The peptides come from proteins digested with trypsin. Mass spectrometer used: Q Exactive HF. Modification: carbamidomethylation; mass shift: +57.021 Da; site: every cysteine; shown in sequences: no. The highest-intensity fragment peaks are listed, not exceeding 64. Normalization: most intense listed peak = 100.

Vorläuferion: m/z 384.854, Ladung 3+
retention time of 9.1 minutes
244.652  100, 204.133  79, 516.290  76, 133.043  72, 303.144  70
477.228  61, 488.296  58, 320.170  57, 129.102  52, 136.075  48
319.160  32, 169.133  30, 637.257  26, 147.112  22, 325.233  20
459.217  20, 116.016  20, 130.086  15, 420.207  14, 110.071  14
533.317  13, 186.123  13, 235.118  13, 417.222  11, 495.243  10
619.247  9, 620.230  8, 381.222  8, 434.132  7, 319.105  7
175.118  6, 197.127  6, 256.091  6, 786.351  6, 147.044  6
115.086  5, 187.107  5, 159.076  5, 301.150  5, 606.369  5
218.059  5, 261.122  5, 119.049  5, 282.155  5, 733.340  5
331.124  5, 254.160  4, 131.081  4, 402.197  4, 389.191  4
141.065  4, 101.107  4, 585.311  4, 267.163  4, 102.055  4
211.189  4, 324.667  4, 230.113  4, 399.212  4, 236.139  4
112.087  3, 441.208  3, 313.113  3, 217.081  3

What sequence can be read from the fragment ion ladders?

The precursor sits at m/z 384.854 with charge 3+, so the neutral mass is 1151.540 Da.

Take water plus a proton (19.018) as the start and read the y series from the C-terminus:
y1 147.112: +128.094 = K
y2 204.133: +57.021 = G
y3 319.160: +115.027 = D
y4 420.207: +101.047 = T
y5 477.228: +57.021 = G
y6 637.257: +160.029 = C(+57.02)
From the last y ion up to MH+: 515.29 = a stretch that the mass alone does not identify

The b series goes from the N-terminus, and its starting value is a proton (1.007):
b2 320.170: +319.163 = maybe R + Y; order not shown
b3 417.222: +97.052 = P
b4 516.290: +99.068 = V
b6 733.340: +217.050 = maybe C(+57.02) + G; order not shown

Together the steps give [319.163]PVCGTDGK, with each open stretch written as its mass.

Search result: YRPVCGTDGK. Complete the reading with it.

- YR: calculated 319.164, observed 319.163
The peptide's calculated mass is 1151.539 Da.

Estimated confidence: 99%
Interpreted peaks: 101.11 = imm. K | 112.09 = imm. R-NH3 | 129.10 = y1-H2O | 130.09 = y1-NH3 | 131.08 = internal GT-CO | 133.04 = imm. C(cam) | 136.08 = imm. Y | 141.07 = internal GT-H2O | 147.11 = y1 | 159.08 = internal GT | 169.13 = internal PV-CO | 186.12 = y2-H2O | 187.11 = y2-NH3 | 197.13 = internal PV | 204.13 = y2 | 217.08 = internal TD | 218.06 = internal CG | 230.11 = y5-H2O^2+ | 254.16 = internal RP | 301.15 = y3-H2O | 303.14 = b2-NH3 | 319.11 = internal CGT | 319.16 = y3 | 320.17 = b2 | 331.12 = internal GTDG | 399.21 = b3-H2O | 402.20 = y4-H2O | 417.22 = b3 | 420.21 = y4 | 434.13 = internal CGTD | 459.22 = y5-H2O | 477.23 = y5 | 488.30 = a4 | 495.24 = y9^2+ | 516.29 = b4 | 619.25 = y6-H2O | 620.23 = y6-NH3 | 637.26 = y6 | 733.34 = b6